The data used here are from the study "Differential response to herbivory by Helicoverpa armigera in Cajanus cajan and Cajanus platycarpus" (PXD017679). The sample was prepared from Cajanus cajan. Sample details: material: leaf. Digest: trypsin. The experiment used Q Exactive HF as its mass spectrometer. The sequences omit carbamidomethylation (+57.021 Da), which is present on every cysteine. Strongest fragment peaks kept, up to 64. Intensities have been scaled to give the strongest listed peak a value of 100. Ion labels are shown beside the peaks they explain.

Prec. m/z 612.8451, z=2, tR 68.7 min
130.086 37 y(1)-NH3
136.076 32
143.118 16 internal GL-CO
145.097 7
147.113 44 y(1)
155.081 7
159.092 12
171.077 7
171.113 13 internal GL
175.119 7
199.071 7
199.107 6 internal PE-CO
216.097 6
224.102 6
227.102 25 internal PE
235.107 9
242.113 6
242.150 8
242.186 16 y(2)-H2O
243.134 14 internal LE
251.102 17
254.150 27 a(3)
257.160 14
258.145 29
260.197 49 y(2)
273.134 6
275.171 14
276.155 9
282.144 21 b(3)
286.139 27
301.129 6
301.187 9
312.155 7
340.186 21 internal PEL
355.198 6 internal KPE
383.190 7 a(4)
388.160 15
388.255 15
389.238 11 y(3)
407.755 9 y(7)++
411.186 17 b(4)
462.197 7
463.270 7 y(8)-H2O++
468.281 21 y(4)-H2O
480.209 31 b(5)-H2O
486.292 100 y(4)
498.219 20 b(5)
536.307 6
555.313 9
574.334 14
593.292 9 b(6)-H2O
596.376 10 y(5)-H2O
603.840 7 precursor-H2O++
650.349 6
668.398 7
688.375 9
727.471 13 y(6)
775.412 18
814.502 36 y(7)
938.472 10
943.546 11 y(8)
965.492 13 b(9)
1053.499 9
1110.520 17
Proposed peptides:
1) [-17.0265]-QGLESLKPELK (confidence 99%)
Modified residues: cyclisation to pyroglutamate on the N-terminus; Molecular formula: C55H93N13O18; Cleavages seen: 7 of 10; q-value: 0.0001; From protein: Malate dehydrogenase (KK1_014685, A0A151SWU6); Protein positions: 318-328; Precursor neutral mass: 1223.676 Da; Order taken from the database: Q1-L3, L6-K7